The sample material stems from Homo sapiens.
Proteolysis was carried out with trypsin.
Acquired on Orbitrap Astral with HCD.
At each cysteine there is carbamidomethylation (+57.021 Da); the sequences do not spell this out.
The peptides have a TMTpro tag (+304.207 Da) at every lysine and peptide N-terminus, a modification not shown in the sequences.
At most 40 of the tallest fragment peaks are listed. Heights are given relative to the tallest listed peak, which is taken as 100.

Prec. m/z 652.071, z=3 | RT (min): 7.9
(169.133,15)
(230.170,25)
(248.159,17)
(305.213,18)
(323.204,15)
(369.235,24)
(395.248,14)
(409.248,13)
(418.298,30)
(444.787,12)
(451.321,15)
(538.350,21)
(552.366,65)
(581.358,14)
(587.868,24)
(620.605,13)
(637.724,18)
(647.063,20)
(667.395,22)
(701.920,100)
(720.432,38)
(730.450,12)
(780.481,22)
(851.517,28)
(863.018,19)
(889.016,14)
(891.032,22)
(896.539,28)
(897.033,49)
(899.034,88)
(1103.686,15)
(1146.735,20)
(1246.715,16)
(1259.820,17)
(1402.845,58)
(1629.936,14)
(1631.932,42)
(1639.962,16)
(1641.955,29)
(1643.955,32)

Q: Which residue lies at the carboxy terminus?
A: The residue is lysine (K).

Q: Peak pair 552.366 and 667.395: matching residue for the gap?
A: The distance between the peaks is 115.029, which fits the residue mass of aspartate (D), 115.027.

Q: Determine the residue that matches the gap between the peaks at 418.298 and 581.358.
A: Difference 163.060, in line with tyrosine (Y) (residue mass 163.063).

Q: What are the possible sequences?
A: LYRPVAVALDTK (99%)

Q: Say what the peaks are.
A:
- 451.321: y1
- 552.366: y2
- 667.395: y3
- 780.481: y4
- 851.517: y5
- 418.298: b1
- 581.358: b2
- 369.235: b3++
- 1103.686: b7
- 587.868: b8++
- 1402.845: b10
- 701.920: b10++
- 720.432: b3-NH3
- 409.248: b4-NH3++
- 305.213: tag ion

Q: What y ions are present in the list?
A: y1, y2, y3, y4 and y5.